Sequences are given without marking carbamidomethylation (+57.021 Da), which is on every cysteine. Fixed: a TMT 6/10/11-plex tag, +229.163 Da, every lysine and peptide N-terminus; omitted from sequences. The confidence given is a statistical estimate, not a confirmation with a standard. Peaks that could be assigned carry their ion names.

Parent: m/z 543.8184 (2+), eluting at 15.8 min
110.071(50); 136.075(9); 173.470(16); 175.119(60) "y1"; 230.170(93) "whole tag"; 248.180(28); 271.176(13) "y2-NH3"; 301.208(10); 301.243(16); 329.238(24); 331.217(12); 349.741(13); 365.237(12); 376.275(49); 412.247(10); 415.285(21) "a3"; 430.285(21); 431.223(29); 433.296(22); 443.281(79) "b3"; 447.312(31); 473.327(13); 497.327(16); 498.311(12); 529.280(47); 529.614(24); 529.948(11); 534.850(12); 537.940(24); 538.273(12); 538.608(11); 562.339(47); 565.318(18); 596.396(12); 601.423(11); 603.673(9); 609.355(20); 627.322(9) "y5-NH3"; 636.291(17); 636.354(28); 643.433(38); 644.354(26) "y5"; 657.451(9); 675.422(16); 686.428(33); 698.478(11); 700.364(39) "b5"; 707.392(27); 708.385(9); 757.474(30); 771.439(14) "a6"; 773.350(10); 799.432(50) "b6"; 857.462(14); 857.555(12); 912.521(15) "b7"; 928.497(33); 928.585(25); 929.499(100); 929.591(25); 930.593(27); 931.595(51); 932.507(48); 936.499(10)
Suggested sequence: GGVPCVIR
ID confidence: fairly high
Molecular formula: C44[13C]4H84N13[15N]O12S
Matched intensity: 25%
Bond coverage: 4 of 7
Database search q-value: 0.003
From protein: Mitochondrial NADH kinase-like protein (CTHT_0068550, G0SH36)
Position in protein: 364-371
Order taken from the database: G1-V3, P4-C5

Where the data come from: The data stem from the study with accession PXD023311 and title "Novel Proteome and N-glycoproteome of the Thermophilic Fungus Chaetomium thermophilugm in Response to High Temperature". The sample is from Thermochaetoides thermophila. Sample conditions: strain: CGMCC 3.17990; material: mycelium; medium: CCM medium; time: 3 days growth; temperature: 30, 50 and 55 °C mixed in one TMT set; fraction: 2. The proteins were cleaved with trypsin. Mass spectrometer Q Exactive Plus, fragmentation HCD.